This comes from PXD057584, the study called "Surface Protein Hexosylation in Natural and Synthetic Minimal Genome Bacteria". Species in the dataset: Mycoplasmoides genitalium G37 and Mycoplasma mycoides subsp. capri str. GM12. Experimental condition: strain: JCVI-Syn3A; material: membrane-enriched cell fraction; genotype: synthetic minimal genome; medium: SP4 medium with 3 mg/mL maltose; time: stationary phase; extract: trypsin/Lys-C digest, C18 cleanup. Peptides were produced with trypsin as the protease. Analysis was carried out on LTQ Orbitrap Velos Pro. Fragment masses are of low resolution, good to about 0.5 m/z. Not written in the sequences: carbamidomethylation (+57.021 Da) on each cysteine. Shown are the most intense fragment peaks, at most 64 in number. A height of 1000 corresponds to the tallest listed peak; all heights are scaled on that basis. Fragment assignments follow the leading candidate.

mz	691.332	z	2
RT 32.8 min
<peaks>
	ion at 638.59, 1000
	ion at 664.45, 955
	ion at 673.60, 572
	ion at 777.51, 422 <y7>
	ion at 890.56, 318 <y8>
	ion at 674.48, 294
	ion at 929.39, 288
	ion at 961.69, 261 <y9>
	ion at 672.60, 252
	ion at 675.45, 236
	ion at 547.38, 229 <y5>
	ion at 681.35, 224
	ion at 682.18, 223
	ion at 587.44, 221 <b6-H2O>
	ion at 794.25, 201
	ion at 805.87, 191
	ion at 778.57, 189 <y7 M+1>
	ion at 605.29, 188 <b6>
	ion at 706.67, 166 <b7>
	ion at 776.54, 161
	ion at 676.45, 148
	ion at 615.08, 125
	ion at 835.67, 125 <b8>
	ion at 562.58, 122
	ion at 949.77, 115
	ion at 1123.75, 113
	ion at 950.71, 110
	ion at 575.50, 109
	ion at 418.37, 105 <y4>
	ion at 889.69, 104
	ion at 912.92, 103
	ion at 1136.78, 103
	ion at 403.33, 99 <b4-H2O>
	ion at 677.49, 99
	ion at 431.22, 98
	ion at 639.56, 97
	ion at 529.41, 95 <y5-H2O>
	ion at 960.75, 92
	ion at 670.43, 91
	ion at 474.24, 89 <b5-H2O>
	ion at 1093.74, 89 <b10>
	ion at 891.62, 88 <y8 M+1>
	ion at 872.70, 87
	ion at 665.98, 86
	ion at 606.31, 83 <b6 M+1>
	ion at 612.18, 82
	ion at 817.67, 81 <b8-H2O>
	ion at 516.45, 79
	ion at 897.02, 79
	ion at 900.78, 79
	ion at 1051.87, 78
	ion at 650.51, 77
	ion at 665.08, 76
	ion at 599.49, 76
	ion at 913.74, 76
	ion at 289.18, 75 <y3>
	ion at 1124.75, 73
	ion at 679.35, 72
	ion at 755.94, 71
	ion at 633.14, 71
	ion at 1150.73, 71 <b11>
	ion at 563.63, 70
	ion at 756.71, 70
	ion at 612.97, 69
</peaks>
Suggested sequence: ASVYALTQ(deam)EEGGR (confident)
Modifications: deamidation on Q8 | Molecular formula: C58H92N16O23 | Theoretical neutral mass: 1380.6521 Da | Matched intensity: 28% | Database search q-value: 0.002 | Source protein: Elongation factor Tu (tuf, Q6MU81) | Position in protein: 308-320 | Precursor neutral mass: 1380.649 Da